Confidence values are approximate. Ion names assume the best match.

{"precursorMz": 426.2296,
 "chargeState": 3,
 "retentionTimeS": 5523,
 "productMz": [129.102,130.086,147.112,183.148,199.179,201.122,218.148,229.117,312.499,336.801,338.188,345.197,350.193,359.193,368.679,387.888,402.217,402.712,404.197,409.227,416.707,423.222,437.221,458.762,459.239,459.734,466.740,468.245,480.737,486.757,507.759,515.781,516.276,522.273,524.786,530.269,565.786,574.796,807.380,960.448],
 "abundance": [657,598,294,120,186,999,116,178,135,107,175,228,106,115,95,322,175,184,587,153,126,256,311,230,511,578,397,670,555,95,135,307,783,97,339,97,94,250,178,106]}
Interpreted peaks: {"147.112": "y1+", "218.148": "y2+", "468.245": "y8++", "312.499": "y8+++", "524.786": "y9++", "350.193": "y9+++", "387.888": "y10+++", "229.117": "b2+", "129.102": "y1-H2O+", "130.086": "y1-NH3+", "459.239": "y8-H2O++", "459.734": "y8-NH3++", "515.781": "y9-H2O++", "516.276": "y9-NH3++", "201.122": "a2+"}
Likeliest peptide: DLLPILEQVAK, carrying a calcium ion in place of two protons (+37.947 Da) at an undetermined site
Probability correct: 0.40
Lower-ranked matches: anything else 0.60
Measured neutral mass: 1275.667 Da

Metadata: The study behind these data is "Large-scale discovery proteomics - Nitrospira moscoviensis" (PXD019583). organism=Nitrospira moscoviensis. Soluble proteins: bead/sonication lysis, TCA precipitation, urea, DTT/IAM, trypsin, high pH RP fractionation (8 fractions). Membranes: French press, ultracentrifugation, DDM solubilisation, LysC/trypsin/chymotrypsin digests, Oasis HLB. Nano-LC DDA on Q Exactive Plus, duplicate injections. Recorded for this sample: run type: fraction series; strain: M-1; genome: NZ_CP011801.1; material: cells; medium: NOB mineral salts medium with nitrite; setting: membrane bioreactor, steady state; extract: soluble protein fraction, high pH reversed-phase fractionated; fraction: high pH fraction 5. The digest was prepared with trypsin.